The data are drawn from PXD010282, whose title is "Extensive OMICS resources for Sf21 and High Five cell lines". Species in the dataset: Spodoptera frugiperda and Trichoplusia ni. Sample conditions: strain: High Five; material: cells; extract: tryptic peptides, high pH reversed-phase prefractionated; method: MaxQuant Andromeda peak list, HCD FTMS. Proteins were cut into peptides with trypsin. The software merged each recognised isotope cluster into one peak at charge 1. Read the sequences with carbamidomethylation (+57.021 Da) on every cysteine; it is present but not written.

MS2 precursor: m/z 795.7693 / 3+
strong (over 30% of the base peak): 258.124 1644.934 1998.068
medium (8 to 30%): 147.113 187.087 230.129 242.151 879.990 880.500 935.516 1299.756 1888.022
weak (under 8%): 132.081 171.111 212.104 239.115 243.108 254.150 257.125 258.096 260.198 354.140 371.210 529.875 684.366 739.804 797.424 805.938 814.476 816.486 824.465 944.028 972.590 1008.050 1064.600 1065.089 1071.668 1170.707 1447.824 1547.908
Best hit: AWLQQNPTFEVVRPGTLSTIK [0.99]
Modified residues: none; Formula: C109H173N29O31; Theoretical neutral mass: 2384.2852 Da; Error: +0.4 ppm; Matched intensity: 75%; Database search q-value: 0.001; Protein match: Death-inducer obliterator 1 (LOC113501928, A0A7E5WEA6); Position in protein: 876-896; Residues whose order the peaks leave open: A1-W2, T8-F9, P14-T19
Interpreted peaks:
147.113 y1+
260.198 y2+
816.486 y8+
972.590 y9+
1071.668 y10+
1170.707 y11+
1299.756 y12+
1547.908 y14+
1644.934 y15+
879.990 y16++
944.028 y17++
1008.050 y18++
1064.600 y19++
258.124 b2+
371.210 b3+
935.516 y17-NH3++
1998.068 y18-NH3+
230.129 a2+
212.104 internal NP
242.151 internal LQ
243.108 internal QN
257.125 internal QQ